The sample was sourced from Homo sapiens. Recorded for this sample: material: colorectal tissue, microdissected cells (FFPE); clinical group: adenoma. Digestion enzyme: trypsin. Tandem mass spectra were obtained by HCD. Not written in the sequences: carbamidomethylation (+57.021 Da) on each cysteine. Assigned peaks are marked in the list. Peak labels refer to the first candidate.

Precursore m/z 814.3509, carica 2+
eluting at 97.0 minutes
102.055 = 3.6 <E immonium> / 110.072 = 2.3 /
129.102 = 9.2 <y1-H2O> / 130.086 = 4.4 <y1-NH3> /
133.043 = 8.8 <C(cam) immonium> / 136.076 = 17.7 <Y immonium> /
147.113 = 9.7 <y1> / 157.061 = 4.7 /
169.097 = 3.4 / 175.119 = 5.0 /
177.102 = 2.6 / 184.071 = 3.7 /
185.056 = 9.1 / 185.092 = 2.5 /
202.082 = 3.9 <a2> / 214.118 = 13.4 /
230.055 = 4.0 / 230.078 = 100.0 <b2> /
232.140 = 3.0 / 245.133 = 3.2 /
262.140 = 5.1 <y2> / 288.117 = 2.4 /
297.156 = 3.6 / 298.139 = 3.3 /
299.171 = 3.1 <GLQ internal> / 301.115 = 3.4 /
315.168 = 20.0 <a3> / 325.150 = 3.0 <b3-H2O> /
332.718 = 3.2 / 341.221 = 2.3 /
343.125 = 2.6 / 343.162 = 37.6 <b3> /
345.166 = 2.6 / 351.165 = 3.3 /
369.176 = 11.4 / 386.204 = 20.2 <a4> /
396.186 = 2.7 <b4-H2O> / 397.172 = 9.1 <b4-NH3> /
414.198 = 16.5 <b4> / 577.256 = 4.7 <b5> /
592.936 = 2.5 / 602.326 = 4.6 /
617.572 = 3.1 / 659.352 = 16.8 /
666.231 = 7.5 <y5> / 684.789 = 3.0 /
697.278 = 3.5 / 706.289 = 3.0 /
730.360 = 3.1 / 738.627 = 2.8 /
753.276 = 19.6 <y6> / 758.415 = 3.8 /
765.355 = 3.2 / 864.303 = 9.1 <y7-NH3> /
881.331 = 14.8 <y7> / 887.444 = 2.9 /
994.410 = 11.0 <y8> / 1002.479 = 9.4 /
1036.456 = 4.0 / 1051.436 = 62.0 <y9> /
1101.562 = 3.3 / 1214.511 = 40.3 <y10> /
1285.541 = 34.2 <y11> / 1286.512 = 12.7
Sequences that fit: {"NN[Deamidated]IAYGLQSCEDDK": "favoured", "N[Deamidated]NIAYGLQSCEDDK": "outside chance"}
The site of the modification is ambiguous.
From protein: Antigen peptide transporter 2 (TAP2, Q03519) | Organism: Homo sapiens | Precursor neutral mass: 1626.687 Da